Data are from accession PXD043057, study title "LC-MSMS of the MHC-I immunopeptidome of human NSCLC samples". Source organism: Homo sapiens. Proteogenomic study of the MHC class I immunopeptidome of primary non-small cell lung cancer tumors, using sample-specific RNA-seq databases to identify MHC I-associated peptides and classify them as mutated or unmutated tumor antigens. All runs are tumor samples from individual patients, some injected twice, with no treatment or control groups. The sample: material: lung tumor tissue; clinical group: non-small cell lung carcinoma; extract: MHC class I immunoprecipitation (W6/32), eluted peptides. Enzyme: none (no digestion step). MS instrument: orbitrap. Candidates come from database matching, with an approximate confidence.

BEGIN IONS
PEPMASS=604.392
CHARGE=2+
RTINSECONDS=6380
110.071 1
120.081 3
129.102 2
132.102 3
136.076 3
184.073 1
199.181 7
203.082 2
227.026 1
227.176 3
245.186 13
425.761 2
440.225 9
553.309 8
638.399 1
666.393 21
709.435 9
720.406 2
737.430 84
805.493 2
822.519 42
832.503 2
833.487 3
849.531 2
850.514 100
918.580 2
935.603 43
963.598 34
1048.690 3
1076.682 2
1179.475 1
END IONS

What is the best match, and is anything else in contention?
RPADLLALILL
Confidence in the match: near certain, 99%

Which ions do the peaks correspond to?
[(132.102, "y1"), (227.176, "y2-H2O"), (245.186, "y2"), (425.761, "b8++"), (440.225, "b4"), (553.309, "b5"), (638.399, "a6"), (666.393, "b6"), (709.435, "a7"), (720.406, "b7-NH3"), (737.430, "b7"), (822.519, "a8"), (832.503, "b8-H2O"), (833.487, "b8-NH3"), (850.514, "b8"), (935.603, "a9"), (963.598, "b9"), (1048.690, "a10"), (1076.682, "b10")]

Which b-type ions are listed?
b4, b5, b6, b7, b8, b9 and b10.

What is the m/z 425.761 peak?
The ion b8++ accounts for m/z 425.761: the first 8 residues (RPADLLAL), charge 2+.